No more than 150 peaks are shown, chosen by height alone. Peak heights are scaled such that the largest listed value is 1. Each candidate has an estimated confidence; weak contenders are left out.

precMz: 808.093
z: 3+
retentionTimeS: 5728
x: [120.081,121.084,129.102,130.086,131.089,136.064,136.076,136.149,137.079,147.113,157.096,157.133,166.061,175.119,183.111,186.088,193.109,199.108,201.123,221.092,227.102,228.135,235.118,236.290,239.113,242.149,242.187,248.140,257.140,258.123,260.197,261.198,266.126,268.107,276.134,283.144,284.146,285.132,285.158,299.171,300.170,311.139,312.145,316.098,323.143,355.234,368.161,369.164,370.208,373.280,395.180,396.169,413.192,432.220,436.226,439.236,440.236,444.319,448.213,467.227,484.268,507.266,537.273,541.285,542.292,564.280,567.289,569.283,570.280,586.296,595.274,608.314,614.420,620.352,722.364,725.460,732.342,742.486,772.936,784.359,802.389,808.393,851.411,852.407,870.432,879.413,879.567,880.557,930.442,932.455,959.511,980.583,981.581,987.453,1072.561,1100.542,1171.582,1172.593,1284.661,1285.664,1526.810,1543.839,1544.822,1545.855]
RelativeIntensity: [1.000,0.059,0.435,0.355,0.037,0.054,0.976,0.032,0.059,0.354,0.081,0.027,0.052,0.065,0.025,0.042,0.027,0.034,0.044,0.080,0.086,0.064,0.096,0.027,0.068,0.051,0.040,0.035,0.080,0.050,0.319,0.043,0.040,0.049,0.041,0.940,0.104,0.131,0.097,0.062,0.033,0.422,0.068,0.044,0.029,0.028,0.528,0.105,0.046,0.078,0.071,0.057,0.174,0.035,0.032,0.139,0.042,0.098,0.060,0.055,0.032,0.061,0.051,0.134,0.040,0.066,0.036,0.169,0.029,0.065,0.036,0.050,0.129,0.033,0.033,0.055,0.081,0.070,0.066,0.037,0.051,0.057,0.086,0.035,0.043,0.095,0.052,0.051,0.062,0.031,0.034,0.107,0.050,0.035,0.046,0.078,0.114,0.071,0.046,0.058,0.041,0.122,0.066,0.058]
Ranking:
#1 FYGVQFHPEVTHTHQGLAILK (secure, 99%)
Mods: none | Explained intensity: 76% | Cleavages seen: 11 of 20 | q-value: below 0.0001 | Taxon: Proteus mirabilis | Order not shown by the fragments: F1-Y2, Q5-H7, P8-H12, T13-H14, G16-L17
Ions assigned: imm F 120.081; imm F M+1 121.084; y1-H2O+ 129.102; y1-NH3+ 130.086; y1-NH3+ M+1 131.089; imm Y 136.076; imm Y M+1 137.079; y1+ 147.113; internal-GV 157.096; internal-VT-H2O 183.111; internal-QG 186.088; internal-PE-CO 199.108; internal-VT 201.123; internal-YG 221.092; internal-PE 227.102; internal-VQ 228.135; internal-HP 235.118; internal-TH 239.113; internal-GLA 242.149; y2-H2O+ 242.187; internal-QF-CO 248.140; internal-FH-CO 257.140; y2+ 260.197; y2+ M+1 261.198; internal-HQ 266.126; internal-QF 276.134; a2+ 283.144; a2+ M+1 284.146; internal-FH 285.132; internal-GVQ 285.158; internal-QGL 299.171; b2+ 311.139; b2+ M+1 312.145; internal-GLAI 355.234; b3+ 368.161; b3+ M+1 369.164; internal-QGLA 370.208; y3+ 373.280; internal-QFH 413.192; internal-GVQF 432.220; a4+ 439.236; a4+ M+1 440.236; y4+ 444.319; b4+ 467.227; internal-PEVTH 564.280; y6+ 614.420; y7-NH3+ 725.460; y7+ 742.486; b7+ 879.413; y9+ 980.583; y9+ M+1 981.581; y14-NH3+ 1526.810; y14+ 1543.839

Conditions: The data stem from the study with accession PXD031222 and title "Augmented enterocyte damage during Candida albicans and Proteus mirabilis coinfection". Organisms in this study: Candida albicans and Proteus mirabilis HI4320. The sample: strain: HI4320; medium: KBM cell culture medium; treatment: none (unconditioned medium); time: 5 h. Peptides were generated by digestion with trypsin. The spectra were recorded on Q Exactive HF.